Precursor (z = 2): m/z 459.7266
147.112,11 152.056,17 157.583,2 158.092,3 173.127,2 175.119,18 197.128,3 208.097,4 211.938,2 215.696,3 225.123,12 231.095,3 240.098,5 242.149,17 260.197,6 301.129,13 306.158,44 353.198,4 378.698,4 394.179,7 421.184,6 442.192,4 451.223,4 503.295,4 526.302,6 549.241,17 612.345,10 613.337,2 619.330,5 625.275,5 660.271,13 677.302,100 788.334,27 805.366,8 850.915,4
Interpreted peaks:
y1-NH3	158.092
y1	175.119
b2-NH3	225.123
b2	242.149
y2	306.158
y6-H2O(2+)	394.179
y3	421.184
y4	549.241
y5-NH3	660.271
y5	677.302
y6-NH3	788.334
y6	805.366
Possible identities:
1) LQQQDMR 99%
PTMs: none | Explained intensity: 69% | Backbone bonds with an ion: 6 of 6 | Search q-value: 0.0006 | Order not shown by the fragments: none

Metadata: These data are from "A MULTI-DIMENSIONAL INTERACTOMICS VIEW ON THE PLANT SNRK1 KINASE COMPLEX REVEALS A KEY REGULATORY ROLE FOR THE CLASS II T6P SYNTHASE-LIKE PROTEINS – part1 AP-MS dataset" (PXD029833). organism=Arabidopsis thaliana. The proteins underwent trypsin digestion.